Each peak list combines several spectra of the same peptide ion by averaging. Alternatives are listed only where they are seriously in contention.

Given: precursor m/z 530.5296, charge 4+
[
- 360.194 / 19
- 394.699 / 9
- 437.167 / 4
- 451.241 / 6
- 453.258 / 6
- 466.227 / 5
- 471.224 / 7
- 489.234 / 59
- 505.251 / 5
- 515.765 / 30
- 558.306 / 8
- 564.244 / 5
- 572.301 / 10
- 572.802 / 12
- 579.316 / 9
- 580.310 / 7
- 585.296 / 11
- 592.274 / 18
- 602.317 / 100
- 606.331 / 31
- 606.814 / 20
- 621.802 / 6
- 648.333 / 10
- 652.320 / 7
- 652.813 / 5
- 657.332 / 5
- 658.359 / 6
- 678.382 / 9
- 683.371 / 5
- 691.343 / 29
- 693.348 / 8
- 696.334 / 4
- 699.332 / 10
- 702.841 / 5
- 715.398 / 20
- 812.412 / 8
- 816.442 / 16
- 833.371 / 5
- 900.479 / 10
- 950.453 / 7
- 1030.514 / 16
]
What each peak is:
- y3, 360.194
- y4, 489.234
- y5, 602.317
- y6, 715.398
- y7, 816.442
- b5, 592.274
- b6, 691.343
- b7 2+, 394.699
- b8 2+, 451.241
- b9, 1030.514
- b9 2+, 515.765
- b10 2+, 572.301
- b11 2+, 652.320
- b12 2+, 702.841
- y4-H2O, 471.224
- y5-NH3, 585.296
- y11-H2O 2+, 657.332
- internal PIEL, 453.258
- internal PNHVPI, 658.359
- b10 2+ 13C, 572.802
- b11 2+ 13C, 652.813
Rank 1: DKPNHVPIELC[Carbamidomethyl]TLLEGQR
Confidence in the match: near certain
Modifications: carbamidomethylation on C11 | Chemical formula: C91H151N27O29S | Backbone bonds with an ion: 11 of 17

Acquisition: Sample from Zea mays. The peptide ions were fragmented by CID.